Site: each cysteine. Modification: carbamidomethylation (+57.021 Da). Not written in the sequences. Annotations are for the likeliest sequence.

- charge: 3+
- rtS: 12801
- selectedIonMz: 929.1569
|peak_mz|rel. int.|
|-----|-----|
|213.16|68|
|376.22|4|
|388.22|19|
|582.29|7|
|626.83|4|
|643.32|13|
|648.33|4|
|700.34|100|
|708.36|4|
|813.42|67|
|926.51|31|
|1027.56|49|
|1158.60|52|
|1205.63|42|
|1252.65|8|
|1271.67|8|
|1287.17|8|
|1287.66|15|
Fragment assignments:
y5: 643.32
y6 +G: 700.34
y7 +L: 813.42
y8 +L: 926.51
y9 +T: 1027.56
y10 +M: 1158.60
y11 +I: 1271.67
y21^2: 1205.63
y22^2 +Y: 1287.17
b2 +VL: 213.16
b3 +Y: 376.22
y22^2+i: 1287.66
Best match: VLYPINKADKQDEIMTLLGASYFR (confidence 90%)
PTMs: none; Chemical formula: C127H201N31O37S; Error: -1.1 ppm; Share of listed intensity explained: 91%; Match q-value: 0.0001; Measured neutral mass: 2784.449 Da; Stretches of unproven order: V1-L2, P4-E13, A20-R24

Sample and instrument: Sample species: Pseudomonas putida KT2440. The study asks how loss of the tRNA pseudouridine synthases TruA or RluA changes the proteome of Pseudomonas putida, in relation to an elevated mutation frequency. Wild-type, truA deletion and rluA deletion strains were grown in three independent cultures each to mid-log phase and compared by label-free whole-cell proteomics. Experimental condition: strain: PaW85 (KT2440 isogenic); material: whole cells; genotype: truA deletion; medium: M9 glucose + casamino acids; time: mid-log phase. Protease: trypsin. Data were collected on LTQ Orbitrap XL.